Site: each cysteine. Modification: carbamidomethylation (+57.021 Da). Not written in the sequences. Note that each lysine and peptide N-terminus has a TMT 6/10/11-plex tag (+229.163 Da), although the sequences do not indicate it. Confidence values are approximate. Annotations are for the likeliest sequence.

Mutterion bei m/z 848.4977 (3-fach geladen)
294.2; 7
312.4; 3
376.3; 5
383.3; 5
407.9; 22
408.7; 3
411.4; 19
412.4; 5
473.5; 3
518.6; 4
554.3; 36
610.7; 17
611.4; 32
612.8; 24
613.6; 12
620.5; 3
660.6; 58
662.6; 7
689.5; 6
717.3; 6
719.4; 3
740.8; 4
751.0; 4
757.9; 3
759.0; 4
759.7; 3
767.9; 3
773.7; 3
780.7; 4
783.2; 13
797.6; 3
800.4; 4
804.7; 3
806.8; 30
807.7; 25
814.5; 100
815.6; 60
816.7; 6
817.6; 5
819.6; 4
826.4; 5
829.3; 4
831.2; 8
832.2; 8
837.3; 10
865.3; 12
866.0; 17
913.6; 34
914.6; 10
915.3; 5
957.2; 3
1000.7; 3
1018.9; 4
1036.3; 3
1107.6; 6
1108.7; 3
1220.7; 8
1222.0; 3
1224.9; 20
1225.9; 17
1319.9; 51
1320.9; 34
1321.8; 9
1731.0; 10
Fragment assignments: 376.3 [y(1)], 407.9 [y(5)²⁺], 554.3 [b(8)²⁺], 610.7 [b(9)²⁺], 612.8 [y(9)²⁺], 620.5 [y(3)], 660.6 [b(10)²⁺], 662.6 [y(10)²⁺], 759.7 [b(12)²⁺], 797.6 [y(5)-NH3], 806.8 [b(13)-H2O²⁺], 814.5 [y(5)], 815.6 [y(5) isotope], 865.3 [b(14)²⁺], 913.6 [y(6)], 914.6 [y(6) isotope], 1107.6 [b(8)], 1108.7 [b(8) isotope], 1220.7 [b(9)], 1224.9 [y(9)], 1225.9 [y(9) isotope], 1319.9 [b(10)], 1320.9 [b(10) isotope]
Suggested sequence: LYGALCEALVPTLVPPLMK - 0.99
PTMs: only the fixed ones; Formula: C113[13C]8H201N23[15N]2O29S2; Calculated monoisotopic mass: 2542.4673 Da; Mass error: +1.6 ppm; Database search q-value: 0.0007; Source protein: Exportin 5 (PAPYR_5559, A0ABQ8UH65); Organism: Paratrimastix pyriformis; Measured neutral mass: 2542.471 Da; Order not shown by the fragments: L1-A8, P11-T12, L17-M18

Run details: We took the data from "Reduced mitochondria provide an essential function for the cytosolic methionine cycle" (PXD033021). The sample derives from Paratrimastix pyriformis. The sample: material: cells; tmt channels: differential centrifugation subcellular fractions (LOPIT). The protein sample was treated with trypsin for digestion. The peptide ions were fragmented by CID; the mass spectrometer was Orbitrap Fusion. The fragment scans are low resolution (about ±0.5 m/z).